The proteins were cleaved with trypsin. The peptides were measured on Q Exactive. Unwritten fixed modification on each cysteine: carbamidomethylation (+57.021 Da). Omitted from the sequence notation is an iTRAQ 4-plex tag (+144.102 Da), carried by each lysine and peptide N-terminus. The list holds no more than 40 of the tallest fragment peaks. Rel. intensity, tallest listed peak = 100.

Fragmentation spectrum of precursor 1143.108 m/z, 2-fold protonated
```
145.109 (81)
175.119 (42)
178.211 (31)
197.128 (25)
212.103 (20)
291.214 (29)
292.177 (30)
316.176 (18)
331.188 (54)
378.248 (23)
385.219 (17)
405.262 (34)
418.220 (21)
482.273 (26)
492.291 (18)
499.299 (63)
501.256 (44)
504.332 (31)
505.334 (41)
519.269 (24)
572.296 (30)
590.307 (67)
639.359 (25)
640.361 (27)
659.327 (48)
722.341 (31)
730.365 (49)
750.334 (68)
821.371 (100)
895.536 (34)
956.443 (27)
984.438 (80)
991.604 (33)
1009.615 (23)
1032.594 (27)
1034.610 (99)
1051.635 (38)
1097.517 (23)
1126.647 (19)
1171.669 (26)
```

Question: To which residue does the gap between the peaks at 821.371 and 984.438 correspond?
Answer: Delta = 163.067; match: tyrosine (Y) (residue mass 163.063).

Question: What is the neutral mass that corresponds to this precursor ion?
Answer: Take the m/z, subtract 1.00728, multiply what remains by 2, and you get 2284.201 Da.

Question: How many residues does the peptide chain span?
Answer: 18 amino acid residues.

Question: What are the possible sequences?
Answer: WSTACAYLHPVLSRPNLR
How sure: 0.99

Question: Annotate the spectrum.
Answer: 145.109 is intact tag; 175.119 is y1; 197.128 is int PV; 212.103 is int PN; 331.188 is b1; 385.219 is y3-NH3; 418.220 is b2; 482.273 is y4-NH3; 499.299 is y4; 501.256 is b3-H2O; 519.269 is b3; 572.296 is b4-H2O; 590.307 is b4; 722.341 is a5; 750.334 is b5; 821.371 is b6; 956.443 is a7; 984.438 is b7; 1034.610 is y9-NH3; 1051.635 is y9; 1097.517 is b8; 1171.669 is y10-NH3

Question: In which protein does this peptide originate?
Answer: Choline dehydrogenase, mitochondrial (Chdh, Q8BJ64), residues 240 to 257.